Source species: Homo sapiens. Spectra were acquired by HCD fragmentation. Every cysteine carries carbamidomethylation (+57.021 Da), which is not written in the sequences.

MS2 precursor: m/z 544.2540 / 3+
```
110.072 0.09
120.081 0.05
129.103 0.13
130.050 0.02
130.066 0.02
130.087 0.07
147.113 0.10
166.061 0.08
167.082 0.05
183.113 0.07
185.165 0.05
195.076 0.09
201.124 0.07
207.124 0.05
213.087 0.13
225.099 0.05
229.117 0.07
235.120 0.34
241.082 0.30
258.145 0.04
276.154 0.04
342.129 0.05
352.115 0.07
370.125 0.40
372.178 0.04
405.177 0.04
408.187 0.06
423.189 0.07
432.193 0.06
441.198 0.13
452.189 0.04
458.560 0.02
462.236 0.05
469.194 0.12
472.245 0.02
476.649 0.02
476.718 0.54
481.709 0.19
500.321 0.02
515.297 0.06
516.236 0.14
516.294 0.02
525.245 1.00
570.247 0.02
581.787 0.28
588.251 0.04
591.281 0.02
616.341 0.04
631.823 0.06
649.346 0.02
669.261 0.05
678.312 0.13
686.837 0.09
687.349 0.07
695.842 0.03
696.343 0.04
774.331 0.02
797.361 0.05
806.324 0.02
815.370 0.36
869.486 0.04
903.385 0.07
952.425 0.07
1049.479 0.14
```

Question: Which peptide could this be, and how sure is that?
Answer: [Gln->pyro-Glu]-QEEVIPHHSEWEK
Estimated probability: 0.99
Other candidates: none found

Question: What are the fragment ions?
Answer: y1 = 147.11 | y2 = 276.15 | y3 = 462.24 | y4 = 591.28 | y5 = 678.31 | y6 = 815.37 | y6++ = 408.19 | y7 = 952.43 | y7++ = 476.72 | y8 = 1049.48 | y8++ = 525.25 | y9++ = 581.79 | y11++ = 695.84 | b2 = 241.08 | b3 = 370.13 | b4 = 469.19 | y1-H2O = 129.10 | y1-NH3 = 130.09 | y2-H2O = 258.15 | y6-H2O = 797.36 | y8-H2O++ = 516.24 | y11-H2O++ = 686.84 | b3-H2O = 352.12 | a2 = 213.09 | a3 = 342.13 | a4 = 441.20 | internal-EV-CO = 201.12 | internal-PH-CO = 207.12 | internal-HS = 225.10 | internal-EV = 229.12 | internal-PH = 235.12 | internal-PHH = 372.18 | internal-PHHSE = 588.25 | internal-PHHSEW = 774.33 | immonium H = 110.07 | y11++ isotope = 696.34